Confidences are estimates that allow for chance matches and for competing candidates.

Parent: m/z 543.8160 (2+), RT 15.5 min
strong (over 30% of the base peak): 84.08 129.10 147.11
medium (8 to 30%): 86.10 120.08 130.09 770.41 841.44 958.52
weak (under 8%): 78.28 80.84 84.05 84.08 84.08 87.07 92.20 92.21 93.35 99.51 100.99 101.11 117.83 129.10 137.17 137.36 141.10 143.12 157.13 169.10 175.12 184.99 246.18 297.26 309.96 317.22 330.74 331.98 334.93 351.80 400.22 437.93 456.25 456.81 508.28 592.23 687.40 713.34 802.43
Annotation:
147.11	y1 +K
246.18	y2 +V
317.22	y3 +A
687.40	y7
802.43	y8 +D
958.52	y10 +GV
400.22	b4
770.41	b8
841.44	b9 +A
129.10	y1-H2O
130.09	y1-NH3
169.10	b2-NH3
101.11	a1
84.08	Imm-K-NH3
86.10	Imm-L/I
Match: KGVDALADAVK
Confidence: 0.99
Runners-up: none close
Modified residues: none
Chemical formula: C47H83N13O16
Theoretical neutral mass: 1085.6081 Da
Precursor mass error: +8.6 ppm
Cleavages seen: 6 of 10
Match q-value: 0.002
Observed mass: 1085.617 Da
Order taken from the database: G2-V3, A5-D8

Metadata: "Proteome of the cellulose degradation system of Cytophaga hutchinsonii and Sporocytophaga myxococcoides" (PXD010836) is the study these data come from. The study's record names Cytophaga hutchinsonii and Sporocytophaga myxococcoides. Recorded for this sample: strain: DSM11118; extract: inner membrane fraction; medium: McBride minimal medium. Peptides were produced with trypsin as the protease. Instrument and fragmentation method: Q Exactive, HCD.